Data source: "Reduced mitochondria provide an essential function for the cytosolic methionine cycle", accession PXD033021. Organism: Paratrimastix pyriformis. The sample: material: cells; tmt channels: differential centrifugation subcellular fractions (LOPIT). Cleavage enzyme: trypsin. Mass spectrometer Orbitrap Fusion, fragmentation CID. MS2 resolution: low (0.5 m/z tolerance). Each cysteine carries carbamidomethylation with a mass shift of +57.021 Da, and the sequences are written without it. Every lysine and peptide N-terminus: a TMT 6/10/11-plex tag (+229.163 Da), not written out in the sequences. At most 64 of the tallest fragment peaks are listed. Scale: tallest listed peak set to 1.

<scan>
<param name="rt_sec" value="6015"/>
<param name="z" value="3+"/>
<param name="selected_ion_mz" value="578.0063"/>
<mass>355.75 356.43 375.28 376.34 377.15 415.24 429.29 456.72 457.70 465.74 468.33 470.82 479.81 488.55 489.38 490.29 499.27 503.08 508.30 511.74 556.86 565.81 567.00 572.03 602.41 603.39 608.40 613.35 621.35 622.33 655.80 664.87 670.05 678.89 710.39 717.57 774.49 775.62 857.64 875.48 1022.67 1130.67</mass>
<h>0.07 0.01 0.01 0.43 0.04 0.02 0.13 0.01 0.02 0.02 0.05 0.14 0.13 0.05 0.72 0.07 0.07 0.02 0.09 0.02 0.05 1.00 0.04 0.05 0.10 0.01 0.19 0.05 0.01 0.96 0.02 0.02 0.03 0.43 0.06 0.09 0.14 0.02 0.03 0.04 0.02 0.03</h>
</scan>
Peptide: THLEFTGDILK
Confidence: confident, 99%
Competing matches: -
PTMs: only the fixed ones | Chemical formula: C74[13C]8H132N16[15N]2O22 | Precursor error: -0.1 ppm | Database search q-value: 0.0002 | Protein match: Vacuolar proton pump subunit B (PAPYR_10012, A0ABQ8U8N5) | Precursor neutral mass: 1730.997 Da | Order not shown by the fragments: T1-H2, L3-E4
Ions assigned:
b8²⁺ 565.81
b9²⁺ 622.33
y2 489.38
b10²⁺ 678.89
y1 376.34
b6-H2O²⁺ 470.82
y5 774.49
b6²⁺ 479.81
b5²⁺ or y6-H2O²⁺ 429.29
y3 602.41
y4 717.57
b7²⁺ 508.30
b4²⁺ 355.75
b7-H2O²⁺ 499.27
y2 13C 490.29
b4 710.39
b2 468.33
b8-H2O²⁺ 556.86
b9-H2O²⁺ 613.35
prec-H2O³⁺ 572.03
y6 875.48
y1 13C 377.15
b10-H2O²⁺ 670.05
b8 1130.67
y7²⁺ 511.74
y7 1022.67
y5 13C 775.62
y3 13C 603.39